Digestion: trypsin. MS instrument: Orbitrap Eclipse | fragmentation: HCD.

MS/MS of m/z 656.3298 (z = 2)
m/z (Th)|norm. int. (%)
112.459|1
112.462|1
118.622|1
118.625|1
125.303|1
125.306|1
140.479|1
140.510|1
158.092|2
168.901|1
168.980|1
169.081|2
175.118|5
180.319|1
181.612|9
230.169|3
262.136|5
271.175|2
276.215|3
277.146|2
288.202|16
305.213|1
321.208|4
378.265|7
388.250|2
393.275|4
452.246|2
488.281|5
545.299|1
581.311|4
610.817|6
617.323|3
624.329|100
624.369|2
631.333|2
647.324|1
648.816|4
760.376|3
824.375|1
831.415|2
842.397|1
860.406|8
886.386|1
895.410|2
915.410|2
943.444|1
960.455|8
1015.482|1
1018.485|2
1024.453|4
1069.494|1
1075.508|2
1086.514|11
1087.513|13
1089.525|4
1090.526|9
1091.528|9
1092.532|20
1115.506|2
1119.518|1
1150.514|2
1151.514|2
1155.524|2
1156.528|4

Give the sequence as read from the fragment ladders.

At charge 2+, a precursor m/z of 656.3298 gives a neutral mass of 1310.645 Da.

Series: y; read from: C-terminus; start: water plus a proton (19.018):
y1 175.118: +156.100 = R
y2 288.202: +113.084 = L/I
y4 488.281: +200.079 = a gap (could be A + E, in either order)
y5 617.323: +129.042 = E
y 860.406: +243.083 = a gap (could be D + Q, or E + N, or G + W, in either order)
From the last y ion up to MH+: 451.25 = M(+15.99) with the terminal +304.21

b ions in order from the N-terminus, measured from a proton (1.007):
b1 452.246: +451.239 = M(+15.99) with the terminal +304.21
b 824.375: +372.129 = a gap of unknown composition
b 895.410: +71.035 = A
b 1024.453: +129.043 = E
The gap from the last b ion to the whole peptide (MH+, less water) is 269.19, which corresponds to a gap (could be L/I + R, in either order)

What the steps support is (+304.21)-M(+15.99)<gap 243.083>EAELR; they leave the rest open. Leu and Ile weigh the same, so both are written L.

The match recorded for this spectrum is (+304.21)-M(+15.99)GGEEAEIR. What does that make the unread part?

- GGE: calculated 243.086, observed 243.083
Peptide mass: 1310.646 Da (calculated).

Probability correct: 99%
Interpreted peaks: 624.33 (prec-CH4SO++); 288.20 (y2); 860.41 (y8); 960.46 (b7-CH4SO); 488.28 (y4); 175.12 (y1); 1024.45 (b7); 760.38 (b5-CH4SO); 617.32 (y5); 271.18 (y2-NH3); 831.42 (b6-CH4SO); 158.09 (y1-NH3); 895.41 (b6); 631.33 (b4-CH4SO); 452.25 (b1); 842.40 (y8-H2O); 647.32 (prec-H2O++); 1119.52 (b8-H2O); 824.38 (b5); 305.21 (intact tag)